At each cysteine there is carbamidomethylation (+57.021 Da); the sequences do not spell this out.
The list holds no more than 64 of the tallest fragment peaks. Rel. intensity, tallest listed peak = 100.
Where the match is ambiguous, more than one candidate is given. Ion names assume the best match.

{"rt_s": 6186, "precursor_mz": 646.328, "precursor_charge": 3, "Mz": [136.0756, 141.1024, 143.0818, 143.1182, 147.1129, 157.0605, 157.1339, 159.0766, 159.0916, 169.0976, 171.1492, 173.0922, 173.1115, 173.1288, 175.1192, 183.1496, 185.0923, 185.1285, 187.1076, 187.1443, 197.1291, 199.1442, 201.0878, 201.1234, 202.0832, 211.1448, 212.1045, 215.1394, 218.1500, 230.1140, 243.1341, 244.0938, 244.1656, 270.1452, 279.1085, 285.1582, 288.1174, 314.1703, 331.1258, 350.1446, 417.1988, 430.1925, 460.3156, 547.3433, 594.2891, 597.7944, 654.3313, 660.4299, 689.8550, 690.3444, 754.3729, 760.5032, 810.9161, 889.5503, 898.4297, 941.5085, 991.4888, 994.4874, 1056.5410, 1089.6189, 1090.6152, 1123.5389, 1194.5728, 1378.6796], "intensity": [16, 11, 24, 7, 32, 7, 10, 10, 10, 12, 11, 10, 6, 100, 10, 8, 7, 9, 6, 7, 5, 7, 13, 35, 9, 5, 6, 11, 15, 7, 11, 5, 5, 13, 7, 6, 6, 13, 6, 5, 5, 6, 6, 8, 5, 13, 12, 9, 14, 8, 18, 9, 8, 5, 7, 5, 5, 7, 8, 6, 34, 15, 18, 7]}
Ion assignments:
y1: 147.11
y2: 218.15
y8: 994.49
y9: 1123.54
y10: 1194.57
y10^2+: 597.79
y11^2+: 654.33
y12^2+: 689.86
y13^2+: 754.37
y14^2+: 810.92
b2: 143.08
b3: 230.11
y2-NH3: 201.12
b3-H2O: 212.10
internal LEA: 314.17
internal SSLE: 417.20
immonium Y: 136.08
Sequence: AASSLEALAEDENRYVAK (99%)
PTMs: none; Molecular formula: C82H133N23O31; Monoisotopic mass: 1935.9538 Da; Explained intensity: 35%; Bonds covered: 11 of 17; From protein: Cns1/TTC4 wheel domain-containing protein (ttc-4, Q09974); Species: Caenorhabditis elegans; Measured neutral mass: 1935.962 Da; Order not shown by the fragments: D11-V16
Likely also present: TVSNEVISLTVK, charge 2, m/z 645.37; its peaks: y4 460.32, y5 547.34, y6 660.43, y10 1089.62

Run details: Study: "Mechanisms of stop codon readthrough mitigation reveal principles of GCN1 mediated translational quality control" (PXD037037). The study covers Caenorhabditis elegans and Homo sapiens. Protease: trypsin. The spectra come from Q Exactive HF, and fragmentation was by HCD.